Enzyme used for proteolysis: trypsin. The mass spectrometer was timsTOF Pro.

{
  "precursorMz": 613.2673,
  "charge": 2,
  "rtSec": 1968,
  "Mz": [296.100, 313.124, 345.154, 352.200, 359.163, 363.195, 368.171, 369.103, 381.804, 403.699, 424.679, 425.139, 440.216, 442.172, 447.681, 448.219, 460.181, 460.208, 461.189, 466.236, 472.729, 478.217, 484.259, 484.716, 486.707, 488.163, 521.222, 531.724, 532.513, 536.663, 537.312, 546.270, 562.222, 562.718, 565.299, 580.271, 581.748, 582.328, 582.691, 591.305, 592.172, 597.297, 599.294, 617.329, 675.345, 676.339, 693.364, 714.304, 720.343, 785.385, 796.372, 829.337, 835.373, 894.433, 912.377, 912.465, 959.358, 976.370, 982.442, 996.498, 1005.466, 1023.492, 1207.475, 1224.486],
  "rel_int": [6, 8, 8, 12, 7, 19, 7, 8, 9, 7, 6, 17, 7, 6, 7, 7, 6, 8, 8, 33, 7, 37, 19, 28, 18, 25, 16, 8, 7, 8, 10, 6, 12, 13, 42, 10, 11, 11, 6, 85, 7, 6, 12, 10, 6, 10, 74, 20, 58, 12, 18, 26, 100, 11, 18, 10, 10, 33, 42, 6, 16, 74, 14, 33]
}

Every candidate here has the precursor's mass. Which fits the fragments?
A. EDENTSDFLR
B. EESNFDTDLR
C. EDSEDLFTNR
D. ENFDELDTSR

It's D: ENFDELDTSR. b and y ions with a match: 1 for A, 0 for B, 1 for C and 6 for D.

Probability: 99%
Marked peaks: 363.195 y3, 460.208 y4-H2O, 461.189 y4-NH3, 478.217 y4, 591.305 y5, 720.343 y6, 835.373 y7, 982.442 y8